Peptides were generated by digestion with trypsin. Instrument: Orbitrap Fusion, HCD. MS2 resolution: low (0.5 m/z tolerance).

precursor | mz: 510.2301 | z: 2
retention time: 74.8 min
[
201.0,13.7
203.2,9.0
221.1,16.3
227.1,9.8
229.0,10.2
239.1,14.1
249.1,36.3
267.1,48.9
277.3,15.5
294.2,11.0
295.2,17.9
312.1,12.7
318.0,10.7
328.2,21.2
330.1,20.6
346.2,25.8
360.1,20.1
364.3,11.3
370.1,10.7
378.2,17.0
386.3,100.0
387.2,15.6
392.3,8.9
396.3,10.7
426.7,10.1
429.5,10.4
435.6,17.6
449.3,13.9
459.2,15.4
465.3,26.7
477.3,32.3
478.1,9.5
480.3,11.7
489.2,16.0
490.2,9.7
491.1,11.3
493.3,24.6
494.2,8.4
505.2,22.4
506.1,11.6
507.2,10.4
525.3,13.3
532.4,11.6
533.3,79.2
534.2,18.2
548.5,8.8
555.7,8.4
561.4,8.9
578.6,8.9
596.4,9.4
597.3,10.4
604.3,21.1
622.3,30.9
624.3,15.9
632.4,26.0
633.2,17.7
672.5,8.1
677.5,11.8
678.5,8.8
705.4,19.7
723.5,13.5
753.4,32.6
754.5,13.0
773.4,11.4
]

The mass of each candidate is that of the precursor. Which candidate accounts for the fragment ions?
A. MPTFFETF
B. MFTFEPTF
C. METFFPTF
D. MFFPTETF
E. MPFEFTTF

MPTFFETF, option A. Matched b and y ions: 7 for A, 4 for B, 3 for C, 4 for D and 4 for E.

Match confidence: 0.95
Interpreted peaks:
  249.1 y2-H2O
  267.1 y2
  312.1 b3-H2O
  330.1 b3
  378.2 y3-H2O
  396.3 y3
  477.3 b4
  478.1 b4 M+1
  624.3 b5
  753.4 b6
  754.5 b6 M+1
  773.4 y6-H2O